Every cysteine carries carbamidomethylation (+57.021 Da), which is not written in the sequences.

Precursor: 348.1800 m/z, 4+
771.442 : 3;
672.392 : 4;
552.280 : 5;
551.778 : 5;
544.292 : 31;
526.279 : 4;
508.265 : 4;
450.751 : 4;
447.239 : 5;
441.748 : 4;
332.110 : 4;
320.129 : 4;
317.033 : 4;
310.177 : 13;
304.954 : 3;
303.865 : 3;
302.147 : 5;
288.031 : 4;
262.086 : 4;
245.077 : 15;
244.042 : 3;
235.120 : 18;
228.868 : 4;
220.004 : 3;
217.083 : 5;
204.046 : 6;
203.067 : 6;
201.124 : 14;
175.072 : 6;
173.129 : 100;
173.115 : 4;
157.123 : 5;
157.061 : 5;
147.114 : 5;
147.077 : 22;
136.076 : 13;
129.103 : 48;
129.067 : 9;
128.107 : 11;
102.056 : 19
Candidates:
* SISSDEVKPHYK (90%)
Modifications: none | Theoretical neutral mass: 1388.6936 Da | Explained intensity: 83% | Taxon: Homo sapiens | Precursor neutral mass: 1388.691 Da | Order taken from the database: S1-I2
What each peak is: 147.114 y1, 310.177 y2, 447.239 y3, 544.292 y4, 672.392 y5, 771.442 y6, 450.751 y7^2+, 508.265 y8^2+, 551.778 y9^2+, 201.124 b2, 129.103 y1-H2O, 147.077 y2-NH3^2+, 526.279 y4-H2O, 441.748 y7-H2O^2+, 173.129 a2, 157.061 int(SS-H2O), 175.072 int(SS), 203.067 int(SD), 217.083 int(DE-CO), 235.120 int(PH), 245.077 int(DE), 332.110 int(SDE), 102.056 imm. E, 136.076 imm. Y, 552.280 y9^2+ M+1

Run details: The sample material stems from Homo sapiens. Experimental condition: material: cultured cells; fraction: HILIC fraction 12. Digest: trypsin. Fragment ions were generated by HCD.